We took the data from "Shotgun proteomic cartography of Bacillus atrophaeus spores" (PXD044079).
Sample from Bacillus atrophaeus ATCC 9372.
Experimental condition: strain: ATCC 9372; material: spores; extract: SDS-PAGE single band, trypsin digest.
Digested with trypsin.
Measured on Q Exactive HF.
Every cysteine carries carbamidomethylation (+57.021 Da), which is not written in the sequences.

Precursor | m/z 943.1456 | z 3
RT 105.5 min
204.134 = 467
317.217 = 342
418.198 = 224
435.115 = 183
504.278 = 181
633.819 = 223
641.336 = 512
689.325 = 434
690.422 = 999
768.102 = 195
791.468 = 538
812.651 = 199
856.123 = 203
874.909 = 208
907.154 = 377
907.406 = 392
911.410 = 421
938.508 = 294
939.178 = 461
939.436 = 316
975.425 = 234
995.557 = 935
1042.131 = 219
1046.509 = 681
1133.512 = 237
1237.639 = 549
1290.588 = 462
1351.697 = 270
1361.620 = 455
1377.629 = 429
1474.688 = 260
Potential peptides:
- LDKFHPSNYFQVNNQGFTPYLIGK (prob. 90%)
Modified residues: none; Calculated monoisotopic mass: 2826.4129 Da; Precursor error: +0.7 ppm; Bonds covered: 10 of 23; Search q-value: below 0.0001; From protein: Protein DltD (BATR1942_17225, A0ABM5M2B4)
Explained peaks: 204.134 is y2, 317.217 is y3, 690.422 is y6, 791.468 is y7, 995.557 is y9, 1237.639 is y11, 1351.697 is y12, 504.278 is b4, 641.336 is b5, 689.325 is b11++